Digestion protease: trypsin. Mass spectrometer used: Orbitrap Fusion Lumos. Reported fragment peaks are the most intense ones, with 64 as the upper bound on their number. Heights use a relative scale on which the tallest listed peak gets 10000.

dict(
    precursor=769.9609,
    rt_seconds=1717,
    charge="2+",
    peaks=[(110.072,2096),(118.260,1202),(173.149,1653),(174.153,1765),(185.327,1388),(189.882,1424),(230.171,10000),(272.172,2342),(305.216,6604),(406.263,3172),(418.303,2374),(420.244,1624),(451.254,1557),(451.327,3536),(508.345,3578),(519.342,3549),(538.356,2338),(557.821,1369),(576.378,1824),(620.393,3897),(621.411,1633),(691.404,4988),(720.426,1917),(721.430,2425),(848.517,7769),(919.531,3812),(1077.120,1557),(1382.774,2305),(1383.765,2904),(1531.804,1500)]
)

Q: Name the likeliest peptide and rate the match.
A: [TMTpro]-LASDPNVSK[TMTpro] 99%

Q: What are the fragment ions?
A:
848.517  y5
305.216  cleaved tag
691.404  b4
620.393  y3-NH3
451.327  y1
418.303  b1
538.356  y2
576.378  b3

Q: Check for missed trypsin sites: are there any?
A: None were missed.

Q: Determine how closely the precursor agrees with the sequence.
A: The expected m/z is 769.9553, making the error +7.2 ppm.

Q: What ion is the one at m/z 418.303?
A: Identity of m/z 418.303: b1 - the first residue (L), charge 1+.